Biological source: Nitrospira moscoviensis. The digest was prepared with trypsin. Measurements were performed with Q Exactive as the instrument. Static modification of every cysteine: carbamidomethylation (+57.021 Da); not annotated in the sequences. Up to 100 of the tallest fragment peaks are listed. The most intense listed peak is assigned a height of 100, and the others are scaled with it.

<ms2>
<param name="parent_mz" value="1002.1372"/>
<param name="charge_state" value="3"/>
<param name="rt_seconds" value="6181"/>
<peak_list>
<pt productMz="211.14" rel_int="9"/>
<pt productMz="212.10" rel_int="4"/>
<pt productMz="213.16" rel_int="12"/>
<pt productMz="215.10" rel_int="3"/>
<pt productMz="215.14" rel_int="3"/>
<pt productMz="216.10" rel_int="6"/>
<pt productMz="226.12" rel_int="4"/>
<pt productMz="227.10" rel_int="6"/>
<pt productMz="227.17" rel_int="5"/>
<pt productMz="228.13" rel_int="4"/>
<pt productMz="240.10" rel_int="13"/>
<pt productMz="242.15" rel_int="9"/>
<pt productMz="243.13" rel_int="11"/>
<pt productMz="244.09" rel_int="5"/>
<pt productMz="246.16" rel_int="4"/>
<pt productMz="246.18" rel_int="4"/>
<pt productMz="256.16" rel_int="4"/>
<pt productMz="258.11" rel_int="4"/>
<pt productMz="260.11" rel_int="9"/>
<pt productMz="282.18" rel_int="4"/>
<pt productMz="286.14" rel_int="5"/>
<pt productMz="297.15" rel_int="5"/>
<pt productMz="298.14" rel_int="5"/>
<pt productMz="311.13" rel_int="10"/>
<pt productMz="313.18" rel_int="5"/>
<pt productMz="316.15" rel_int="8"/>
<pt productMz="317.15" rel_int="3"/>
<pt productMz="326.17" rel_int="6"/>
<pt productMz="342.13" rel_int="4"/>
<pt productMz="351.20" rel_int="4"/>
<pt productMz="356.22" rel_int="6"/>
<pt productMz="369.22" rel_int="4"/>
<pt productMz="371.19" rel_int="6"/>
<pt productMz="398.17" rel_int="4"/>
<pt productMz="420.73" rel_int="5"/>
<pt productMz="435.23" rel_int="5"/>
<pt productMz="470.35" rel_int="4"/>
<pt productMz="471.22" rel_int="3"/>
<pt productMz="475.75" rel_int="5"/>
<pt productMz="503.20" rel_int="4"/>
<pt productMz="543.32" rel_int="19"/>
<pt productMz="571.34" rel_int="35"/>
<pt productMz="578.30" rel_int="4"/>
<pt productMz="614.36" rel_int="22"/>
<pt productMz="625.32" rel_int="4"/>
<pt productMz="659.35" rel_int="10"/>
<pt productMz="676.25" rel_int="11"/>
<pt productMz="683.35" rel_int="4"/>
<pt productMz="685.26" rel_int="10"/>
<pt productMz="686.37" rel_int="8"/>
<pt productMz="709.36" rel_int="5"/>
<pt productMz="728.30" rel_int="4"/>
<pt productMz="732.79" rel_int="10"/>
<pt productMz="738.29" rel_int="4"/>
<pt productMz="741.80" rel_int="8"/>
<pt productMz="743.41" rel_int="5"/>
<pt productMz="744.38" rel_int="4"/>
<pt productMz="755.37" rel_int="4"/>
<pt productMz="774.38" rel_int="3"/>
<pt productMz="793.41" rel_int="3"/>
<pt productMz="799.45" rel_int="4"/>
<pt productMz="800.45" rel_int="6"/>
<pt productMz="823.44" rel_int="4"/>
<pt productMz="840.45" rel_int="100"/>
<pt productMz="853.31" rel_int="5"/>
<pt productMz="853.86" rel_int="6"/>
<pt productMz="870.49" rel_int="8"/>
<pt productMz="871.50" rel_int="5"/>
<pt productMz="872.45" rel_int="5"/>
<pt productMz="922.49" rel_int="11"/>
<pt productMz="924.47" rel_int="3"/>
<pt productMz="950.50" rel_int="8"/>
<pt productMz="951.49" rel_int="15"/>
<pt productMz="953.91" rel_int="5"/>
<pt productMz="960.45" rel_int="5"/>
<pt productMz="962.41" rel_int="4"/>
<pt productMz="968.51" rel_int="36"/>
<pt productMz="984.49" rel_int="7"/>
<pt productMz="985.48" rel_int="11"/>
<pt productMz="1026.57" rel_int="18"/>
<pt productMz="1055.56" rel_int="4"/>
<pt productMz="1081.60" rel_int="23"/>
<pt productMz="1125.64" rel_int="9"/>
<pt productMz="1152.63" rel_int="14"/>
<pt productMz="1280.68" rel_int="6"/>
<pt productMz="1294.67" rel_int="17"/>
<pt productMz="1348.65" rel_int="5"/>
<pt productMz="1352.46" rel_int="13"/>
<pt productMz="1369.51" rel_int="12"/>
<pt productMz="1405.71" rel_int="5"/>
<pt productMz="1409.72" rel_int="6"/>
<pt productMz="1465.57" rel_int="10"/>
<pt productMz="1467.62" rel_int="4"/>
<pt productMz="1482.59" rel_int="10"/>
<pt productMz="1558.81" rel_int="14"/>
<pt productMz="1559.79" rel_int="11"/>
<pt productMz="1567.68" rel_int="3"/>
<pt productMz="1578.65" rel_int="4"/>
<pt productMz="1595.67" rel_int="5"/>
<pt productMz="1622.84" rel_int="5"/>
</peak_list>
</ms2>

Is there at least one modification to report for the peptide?
No.

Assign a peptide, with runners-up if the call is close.
QSWDDGRDMYDLIEQAIQPEAPLSAR (0.99)

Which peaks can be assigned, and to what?
840.45 y8 | 968.51 y9 | 1081.60 y10 | 614.36 y6 | 543.32 y5 | 951.49 y9-NH3 | 1152.63 y11 | 240.10 internal EQ-H2O | 1352.46 b11-NH3 | 1369.51 b11 | 676.25 b11-H2O++ | 243.13 internal IE | 1465.57 b12-NH3 | 1482.59 b12 | 732.79 b12-H2O++ | 685.26 b11++ | 211.14 internal PL | 242.15 internal IQ | 741.80 b12++ | 950.50 y9-H2O | 853.86 b14-H2O++ | 227.10 internal PE | 1409.72 y13 | 371.19 internal IEQ | 1280.68 y12 | 216.10 b2 | 953.91 b16-NH3++ | 1595.67 b13 | 475.75 y9-H2O++ | 227.17 internal LI | 743.41 y7 | 420.73 y8++ | 313.18 internal QAI | 298.14 internal PEA | 1578.65 b13-NH3 | 962.41 b16++ | 282.18 internal APL | 246.16 y2 | 823.44 y8-NH3 | 226.12 internal QP | 258.11 internal EQ | 1567.68 a13 | 215.14 internal IE-CO

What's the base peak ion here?
At m/z 840.45: y8, corresponding to the last 8 residues (PEAPLSAR), charge 1+.

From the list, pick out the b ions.
b2, b11, b12, b13 and b16.

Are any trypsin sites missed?
1, on the C-terminal side of R7.